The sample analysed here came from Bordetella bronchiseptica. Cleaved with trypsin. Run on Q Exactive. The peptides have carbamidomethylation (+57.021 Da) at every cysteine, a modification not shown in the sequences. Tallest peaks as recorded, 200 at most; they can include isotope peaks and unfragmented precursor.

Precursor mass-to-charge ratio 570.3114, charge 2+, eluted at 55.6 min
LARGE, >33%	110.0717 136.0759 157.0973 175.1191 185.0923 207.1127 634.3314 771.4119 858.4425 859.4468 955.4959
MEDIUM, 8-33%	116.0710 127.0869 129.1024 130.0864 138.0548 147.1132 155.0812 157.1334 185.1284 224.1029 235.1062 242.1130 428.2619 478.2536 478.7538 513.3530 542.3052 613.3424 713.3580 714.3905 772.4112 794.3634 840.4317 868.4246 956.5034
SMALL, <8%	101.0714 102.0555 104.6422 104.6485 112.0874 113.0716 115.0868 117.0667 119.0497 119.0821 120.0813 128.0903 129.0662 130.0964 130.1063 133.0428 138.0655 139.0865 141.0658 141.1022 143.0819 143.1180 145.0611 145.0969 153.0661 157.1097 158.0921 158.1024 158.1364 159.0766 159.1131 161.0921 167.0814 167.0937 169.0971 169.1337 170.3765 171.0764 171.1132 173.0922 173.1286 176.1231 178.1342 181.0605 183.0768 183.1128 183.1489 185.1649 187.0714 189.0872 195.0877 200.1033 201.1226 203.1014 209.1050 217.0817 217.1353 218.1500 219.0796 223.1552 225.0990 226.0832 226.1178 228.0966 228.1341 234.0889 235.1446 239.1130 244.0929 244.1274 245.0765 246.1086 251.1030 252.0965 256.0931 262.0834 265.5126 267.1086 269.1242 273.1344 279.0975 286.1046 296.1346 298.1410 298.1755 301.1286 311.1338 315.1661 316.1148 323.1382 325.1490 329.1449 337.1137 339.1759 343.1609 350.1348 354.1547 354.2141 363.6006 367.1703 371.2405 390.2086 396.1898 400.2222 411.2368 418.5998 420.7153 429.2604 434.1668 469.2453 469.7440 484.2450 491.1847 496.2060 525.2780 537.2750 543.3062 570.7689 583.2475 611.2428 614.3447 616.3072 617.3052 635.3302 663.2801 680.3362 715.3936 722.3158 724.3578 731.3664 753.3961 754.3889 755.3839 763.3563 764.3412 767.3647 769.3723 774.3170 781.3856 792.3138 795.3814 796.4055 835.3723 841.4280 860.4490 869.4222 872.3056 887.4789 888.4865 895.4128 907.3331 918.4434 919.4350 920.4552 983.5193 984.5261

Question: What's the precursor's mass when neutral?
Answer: 1138.608 Da, i.e. (m/z − 1.00728) × 2.

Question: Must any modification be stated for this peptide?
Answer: None.

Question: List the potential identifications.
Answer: LAPSGTANGPVR
Certainty: confident, 99%
Not ruled out: nothing close

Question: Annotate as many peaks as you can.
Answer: imm R-NH3 at 112.09, y1-H2O at 157.11, a2 at 157.13, y1-NH3 at 158.09, a2 isotope at 158.14, y1 at 175.12, y1 isotope at 176.12, b2 at 185.13, internal-PSG-H2O at 224.10, internal-SGT-H2O at 228.10, internal-PSG at 242.11, internal-SGT at 246.11, internal-NGP at 269.12, internal-PSGT at 343.16, y3-NH3 at 354.21, y3 at 371.24, y4-NH3 at 411.24, y9-H2O 2+ at 420.72, y4 at 428.26, y10-H2O 2+ at 469.25, y10-H2O 2+ isotope at 469.74, y10 2+ at 478.25, y10 2+ isotope at 478.75, y5-NH3 at 525.28, y5 at 542.31, y5 isotope at 543.31, y6 at 613.34, y6 isotope at 614.34, y7 at 714.39, y7 isotope at 715.39, y8-H2O at 753.40, y8-NH3 at 754.39, y8 at 771.41, y8 isotope at 772.41, y9-H2O at 840.43, y9-H2O isotope at 841.43, y9 at 858.44, y9 isotope at 859.45, y9 2nd isotope at 860.45, y10 at 955.50, y10 isotope at 956.50

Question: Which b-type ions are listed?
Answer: b2.

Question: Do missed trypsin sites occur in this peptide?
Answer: It has none.

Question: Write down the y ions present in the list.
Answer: y1, y3, y4, y5, y6, y7, y8, y9 and y10.

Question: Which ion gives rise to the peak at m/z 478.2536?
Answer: The peak at m/z 478.2536 belongs to y10 2+, i.e. the last 10 residues (PSGTANGPVR), charge 2+.